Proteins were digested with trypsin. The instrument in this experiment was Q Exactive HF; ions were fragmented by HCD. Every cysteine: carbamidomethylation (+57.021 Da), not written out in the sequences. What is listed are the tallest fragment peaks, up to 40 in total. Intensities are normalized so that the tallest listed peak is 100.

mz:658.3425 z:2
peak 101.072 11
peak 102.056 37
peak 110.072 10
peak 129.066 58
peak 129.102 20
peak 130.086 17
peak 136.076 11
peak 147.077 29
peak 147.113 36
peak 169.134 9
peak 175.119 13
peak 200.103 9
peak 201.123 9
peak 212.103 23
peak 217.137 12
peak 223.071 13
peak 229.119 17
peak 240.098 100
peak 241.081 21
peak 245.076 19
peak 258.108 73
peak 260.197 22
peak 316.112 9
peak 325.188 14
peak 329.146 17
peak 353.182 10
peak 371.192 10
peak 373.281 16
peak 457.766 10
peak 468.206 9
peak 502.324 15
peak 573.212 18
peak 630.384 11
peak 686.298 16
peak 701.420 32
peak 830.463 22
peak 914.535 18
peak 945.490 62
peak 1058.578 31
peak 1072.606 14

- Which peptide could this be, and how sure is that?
  EQIDEAQELLK 0.99

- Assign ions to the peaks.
  101.072 -> imm. Q, 102.056 -> a1, 129.102 -> y1-H2O, 130.086 -> y1-NH3, 147.113 -> y1, 200.103 -> int AQ, 201.123 -> int ID-CO, 229.119 -> int ID, 240.098 -> b2-H2O, 241.081 -> b2-NH3, 245.076 -> int DE, 258.108 -> b2, 260.197 -> y2, 316.112 -> int DEA, 329.146 -> int EAQ, 353.182 -> b3-H2O, 371.192 -> b3, 373.281 -> y3, 468.206 -> b4-H2O, 502.324 -> y4, 630.384 -> y5, 686.298 -> b6, 701.420 -> y6, 830.463 -> y7, 945.490 -> y8, 1058.578 -> y9

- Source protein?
  WD_REPEATS_REGION domain-containing protein (CELE_F46C5.9, G5EFD7, Caenorhabditis elegans), residues 437 to 447.